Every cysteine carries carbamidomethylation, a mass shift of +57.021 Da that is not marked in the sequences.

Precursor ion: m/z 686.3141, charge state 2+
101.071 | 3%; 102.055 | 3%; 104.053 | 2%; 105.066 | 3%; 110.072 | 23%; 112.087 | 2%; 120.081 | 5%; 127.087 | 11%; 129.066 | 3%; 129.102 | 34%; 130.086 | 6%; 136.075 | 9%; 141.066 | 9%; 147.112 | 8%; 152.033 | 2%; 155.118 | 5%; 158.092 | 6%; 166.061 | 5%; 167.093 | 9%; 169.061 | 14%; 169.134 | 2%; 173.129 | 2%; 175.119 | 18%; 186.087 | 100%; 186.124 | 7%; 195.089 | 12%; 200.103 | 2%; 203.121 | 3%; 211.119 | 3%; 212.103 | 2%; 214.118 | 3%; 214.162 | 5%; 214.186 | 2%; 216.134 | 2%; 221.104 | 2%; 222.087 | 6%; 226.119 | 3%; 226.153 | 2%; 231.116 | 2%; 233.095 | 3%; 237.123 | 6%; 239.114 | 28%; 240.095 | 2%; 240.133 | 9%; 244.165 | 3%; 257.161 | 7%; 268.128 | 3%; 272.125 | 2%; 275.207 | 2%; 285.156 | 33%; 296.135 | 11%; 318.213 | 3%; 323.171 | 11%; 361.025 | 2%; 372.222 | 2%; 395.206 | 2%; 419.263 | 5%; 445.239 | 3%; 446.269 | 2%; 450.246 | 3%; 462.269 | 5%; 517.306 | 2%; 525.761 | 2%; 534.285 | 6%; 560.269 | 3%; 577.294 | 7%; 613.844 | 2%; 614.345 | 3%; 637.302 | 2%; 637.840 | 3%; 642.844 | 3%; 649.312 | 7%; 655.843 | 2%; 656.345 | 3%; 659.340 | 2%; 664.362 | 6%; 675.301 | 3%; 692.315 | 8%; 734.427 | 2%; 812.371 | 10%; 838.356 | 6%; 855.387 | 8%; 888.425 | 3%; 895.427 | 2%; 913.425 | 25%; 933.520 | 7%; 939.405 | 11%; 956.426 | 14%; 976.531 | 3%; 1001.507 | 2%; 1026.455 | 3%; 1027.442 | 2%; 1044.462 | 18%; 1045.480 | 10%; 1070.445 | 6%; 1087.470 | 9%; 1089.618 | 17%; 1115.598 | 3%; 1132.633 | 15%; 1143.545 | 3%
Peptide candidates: {"ANVMTYDDGSK(+43.01)K": 0.85, "something unlisted": 0.15}
Monoisotopic mass: 1370.6136 Da
Intensity explained: 42%
Bond coverage: 9 of 11
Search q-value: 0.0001
Annotation:
ion	m/z
b2	186.09
y1-18	129.10
b3	285.16
y8	956.43
b2-17	169.06
y8-17	939.41
Imm-Y	136.08
y9	1087.47
y1	147.11
y7	855.39
y6	692.32
y5	577.29
a3	257.16
y1-17	130.09
a2	158.09
y7-17	838.36
y9-17	1070.45
y4	462.27
y6-17	675.30
y2	318.21
b3-17	268.13
y5-17	560.27
y4-17	445.24
Imm-M	104.05

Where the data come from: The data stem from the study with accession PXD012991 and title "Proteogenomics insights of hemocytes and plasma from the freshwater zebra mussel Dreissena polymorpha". Sample source (organism): Dreissena polymorpha. Digestion: trypsin. Instrument of acquisition: Q Exactive.